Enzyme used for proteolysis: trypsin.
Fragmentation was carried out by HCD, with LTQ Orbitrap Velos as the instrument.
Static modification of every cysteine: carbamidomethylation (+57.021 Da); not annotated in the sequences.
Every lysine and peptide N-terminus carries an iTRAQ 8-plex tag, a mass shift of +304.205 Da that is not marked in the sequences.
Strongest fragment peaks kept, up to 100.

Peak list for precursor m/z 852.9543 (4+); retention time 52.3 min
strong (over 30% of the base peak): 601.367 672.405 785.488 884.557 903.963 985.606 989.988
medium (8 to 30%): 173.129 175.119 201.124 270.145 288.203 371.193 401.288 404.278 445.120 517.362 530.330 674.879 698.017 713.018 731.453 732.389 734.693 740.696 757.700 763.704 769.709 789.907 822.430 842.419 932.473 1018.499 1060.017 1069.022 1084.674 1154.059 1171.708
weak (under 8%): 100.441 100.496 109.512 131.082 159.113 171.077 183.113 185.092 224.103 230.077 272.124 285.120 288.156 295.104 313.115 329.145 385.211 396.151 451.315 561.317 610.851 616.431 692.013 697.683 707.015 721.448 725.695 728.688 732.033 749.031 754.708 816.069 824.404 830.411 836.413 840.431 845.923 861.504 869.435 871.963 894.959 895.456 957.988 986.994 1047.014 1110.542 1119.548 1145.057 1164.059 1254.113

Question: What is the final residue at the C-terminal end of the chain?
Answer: Arginine, R.

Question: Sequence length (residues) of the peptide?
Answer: 29 residues in total.

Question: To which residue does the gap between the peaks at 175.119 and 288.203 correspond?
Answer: Measured gap 113.084 versus residue mass 113.084: a match to leucine or isoleucine (L/I).

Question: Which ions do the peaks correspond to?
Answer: VT-CO internal (173.129); y1 (175.119); VT-H2O internal (183.113); VT internal (201.124); GDG internal (230.077); TSV-H2O internal (270.145); VGD internal (272.124); TSV internal (288.156); y2 (288.203); VGDG internal (329.145); LAAE internal (385.211); y3 (401.288); b1 (404.278); b2 (517.362); y4 (530.330); b7(2+) (561.317); y5 (601.367); b8(2+) (610.851); b3 (616.431); y6 (672.405); b9(2+) (674.879); b4 (731.453); b10(2+) (732.389); y7 (785.488); b11(2+) (789.907); b12-NH3(2+) (845.923); y8 (884.557); b13-H2O(2+) (894.959); b13-NH3(2+) (895.456); b13(2+) (903.963); b14(2+) (932.473); y9 (985.606); b15(2+) (989.988); b16(2+) (1018.499); b17-H2O(2+) (1060.017); b17(2+) (1069.022); y10 (1084.674); b18-H2O(2+) (1110.542); b18(2+) (1119.548); b19-H2O(2+) (1154.059); y11 (1171.708); b21-H2O(2+) (1254.113)

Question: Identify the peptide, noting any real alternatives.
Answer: VLVDM(ox)SRVQDDEVGDGTTSVTVLAAELLR [99%]

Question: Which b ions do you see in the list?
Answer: b1, b2, b3, b4, b7, b8, b9, b10, b11, b13, b14, b15, b16, b17 and b18.